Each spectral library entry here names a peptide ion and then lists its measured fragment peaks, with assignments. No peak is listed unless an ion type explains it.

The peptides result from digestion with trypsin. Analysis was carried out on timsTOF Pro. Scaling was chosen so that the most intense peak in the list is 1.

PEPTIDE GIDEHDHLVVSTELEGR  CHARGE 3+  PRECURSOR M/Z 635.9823
229.119:0.041 <internal-ID>
387.222:0.044 <internal-VVST>
459.208:0.161 <b8^2+>
474.269:0.205 <y4>
497.159:0.096 <internal-DEHD>
508.743:0.258 <b9^2+>
552.239:0.047 <b5>
592.786:0.103 <b11-18^2+>
601.794:0.043 <b11^2+>
603.307:0.292 <y5>
667.262:0.187 <b6>
704.357:0.392 <y6>
773.382:0.074 <b14^2+>
776.329:0.116 <a7>
786.308:0.053 <b7-18>
791.386:1.000 <y7>
804.331:0.666 <b7>
868.414:0.086 <y15^2+>
889.412:0.375 <a8>
890.457:0.639 <y8>
917.411:0.470 <b8>
989.523:0.305 <y9>
1016.477:0.148 <b9>
1735.819:0.297 <y15>
Confidence: 99%

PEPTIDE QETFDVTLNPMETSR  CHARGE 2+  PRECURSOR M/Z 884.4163
258.105:0.074 <b2>
341.145:0.090 <b3-18>
364.149:0.072 <internal-TFD>
492.235:0.117 <y4>
604.225:0.556 <b5-17>
621.251:0.299 <b5>
702.308:0.156 <b6-18>
703.291:0.246 <b6-17>
755.861:0.072 <y13^2+>
803.348:0.457 <b7-18>
834.377:1.000 <y7>
917.422:0.062 <b8-17>
947.458:0.503 <y8>
1030.471:0.234 <b9-18>
1147.575:0.529 <y10>
1767.826:0.748 <prec>
Confidence: 99%

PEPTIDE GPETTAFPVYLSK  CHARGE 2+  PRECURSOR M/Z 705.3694
284.122:0.404 <b3>
310.136:0.073 <internal-PET-18>
328.148:0.064 <internal-PET>
347.230:0.058 <y3>
360.193:0.075 <internal-PVY>
376.223:0.054 <internal-VYL>
385.167:0.154 <b4>
468.215:0.062 <b5-18>
473.277:0.124 <internal-PVYL>
500.231:0.078 <internal-PETTA>
510.289:0.333 <y4>
554.809:0.065 <y10-18^2+>
557.254:0.092 <b6>
619.336:0.059 <y11-18^2+>
667.848:0.073 <y12-18^2+>
676.867:0.239 <y12^2+>
686.318:0.098 <b7-18>
696.366:0.130 <prec-18^2+>
696.857:0.098 <prec-17^2+>
853.481:1.000 <y7>
907.481:0.051 <y8-17>
924.521:0.379 <y8>
1025.563:0.293 <y9>
1126.617:0.096 <y10>
Confidence: 99%